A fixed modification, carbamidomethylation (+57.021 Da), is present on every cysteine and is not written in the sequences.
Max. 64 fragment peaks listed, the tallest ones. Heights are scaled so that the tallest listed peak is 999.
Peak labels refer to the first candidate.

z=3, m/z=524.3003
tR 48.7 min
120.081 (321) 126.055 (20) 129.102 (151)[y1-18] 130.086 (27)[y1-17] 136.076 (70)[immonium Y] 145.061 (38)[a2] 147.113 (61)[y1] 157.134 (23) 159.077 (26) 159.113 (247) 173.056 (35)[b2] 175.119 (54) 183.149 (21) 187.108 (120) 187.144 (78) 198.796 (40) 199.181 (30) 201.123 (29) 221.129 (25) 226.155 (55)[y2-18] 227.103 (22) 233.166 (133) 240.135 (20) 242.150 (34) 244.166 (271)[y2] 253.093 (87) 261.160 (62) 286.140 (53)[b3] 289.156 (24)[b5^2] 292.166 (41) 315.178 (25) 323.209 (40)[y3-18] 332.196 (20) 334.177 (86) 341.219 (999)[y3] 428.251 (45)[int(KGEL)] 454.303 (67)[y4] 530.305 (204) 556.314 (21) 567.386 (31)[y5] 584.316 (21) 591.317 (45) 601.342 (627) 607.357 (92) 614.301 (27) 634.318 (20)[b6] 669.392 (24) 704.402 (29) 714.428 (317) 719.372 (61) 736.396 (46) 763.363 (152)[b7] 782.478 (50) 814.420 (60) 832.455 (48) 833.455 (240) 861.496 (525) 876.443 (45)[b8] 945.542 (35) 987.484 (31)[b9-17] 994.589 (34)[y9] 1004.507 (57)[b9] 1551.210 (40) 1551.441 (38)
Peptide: GDIYKGELQLIPPK, probability 99%
Formula: C73H119N17O21
Calculated monoisotopic mass: 1569.8766 Da
Error: +1.5 ppm
Matched intensity: 36%
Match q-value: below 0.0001
Protein: Pyruvate, phosphate dikinase (ppdK, A0A0B7GVS2)
Position in protein: 520-533
Precursor neutral mass: 1569.879 Da
Order not fixed by the main ion series: G1-D2, Y4-K5
Probable second peptide in the scan: SVFLALQNR (2+), giving y1 175.119, b2 187.108, b3 334.177, y4 530.305, y5 601.342, y6 714.428, y7 861.496

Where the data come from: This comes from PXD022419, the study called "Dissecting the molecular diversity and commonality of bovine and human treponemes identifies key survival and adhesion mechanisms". Sample conditions: organism: Treponema phagedenis; material: cell pellet. Proteolytic enzyme: trypsin. The instrument was Q Exactive.